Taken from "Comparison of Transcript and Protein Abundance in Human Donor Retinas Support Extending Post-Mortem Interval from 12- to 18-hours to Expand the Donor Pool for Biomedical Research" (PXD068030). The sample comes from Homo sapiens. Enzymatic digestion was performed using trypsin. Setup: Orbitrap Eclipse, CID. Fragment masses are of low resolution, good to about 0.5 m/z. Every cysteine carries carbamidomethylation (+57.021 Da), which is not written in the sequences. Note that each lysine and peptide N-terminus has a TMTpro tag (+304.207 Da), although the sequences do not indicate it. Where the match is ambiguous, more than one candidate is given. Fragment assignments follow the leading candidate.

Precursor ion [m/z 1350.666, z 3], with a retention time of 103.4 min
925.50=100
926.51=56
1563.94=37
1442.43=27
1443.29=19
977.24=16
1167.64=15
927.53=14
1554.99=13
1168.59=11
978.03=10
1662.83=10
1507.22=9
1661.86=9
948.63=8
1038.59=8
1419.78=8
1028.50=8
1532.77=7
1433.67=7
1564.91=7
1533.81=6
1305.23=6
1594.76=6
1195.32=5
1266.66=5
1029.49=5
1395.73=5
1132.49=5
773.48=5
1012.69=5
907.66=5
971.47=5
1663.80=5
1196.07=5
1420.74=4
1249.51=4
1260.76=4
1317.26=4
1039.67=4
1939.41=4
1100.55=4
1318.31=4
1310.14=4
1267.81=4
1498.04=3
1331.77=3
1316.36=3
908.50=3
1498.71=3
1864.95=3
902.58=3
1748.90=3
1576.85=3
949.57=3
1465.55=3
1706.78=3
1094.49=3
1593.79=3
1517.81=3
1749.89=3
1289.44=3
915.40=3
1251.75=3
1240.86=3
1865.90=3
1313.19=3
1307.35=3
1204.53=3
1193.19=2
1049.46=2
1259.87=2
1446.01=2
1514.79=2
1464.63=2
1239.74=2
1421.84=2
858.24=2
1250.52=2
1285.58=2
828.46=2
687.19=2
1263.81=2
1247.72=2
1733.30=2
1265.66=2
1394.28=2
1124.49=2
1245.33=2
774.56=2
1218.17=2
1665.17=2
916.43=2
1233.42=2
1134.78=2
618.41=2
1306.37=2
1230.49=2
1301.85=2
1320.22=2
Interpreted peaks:
618.41,y(5)
773.48,b(4)
774.56,b(4) isotope
828.46,y(7)
902.58,b(5)
925.50,y(8)
926.51,y(8) isotope
948.63,y(17)^2
977.24,y(18)^2
1012.69,y(19)^2
1038.59,y(9)
1039.67,y(9) isotope
1167.64,y(10)
1168.59,y(10) isotope
1247.72,b(8)
1266.66,y(11)
1267.81,y(11) isotope
1419.78,b(10)
1420.74,b(10) isotope
1442.43,b(24)^2
1514.79,b(11)-H2O
1532.77,b(11)
1533.81,b(11) isotope
1661.86,b(12)
1662.83,b(12) isotope
1748.90,b(13)
1749.89,b(13) isotope
Match: LELIEDDDTALESDYAGPGDTMQVELPPLEINSR
Probability: 99%
Other possibilities: nothing close
Mods: only the fixed ones | Formula: C168[13C]7H278N40[15N]2O65S | Monoisotopic mass: 4048.9635 Da | Explained intensity: 51% | Bond coverage: 16 of 33 | Source protein: Ubiquitin carboxyl-terminal hydrolase CYLD (CYLD, Q9NQC7) | Position in protein: 202-235 | Taxon: Homo sapiens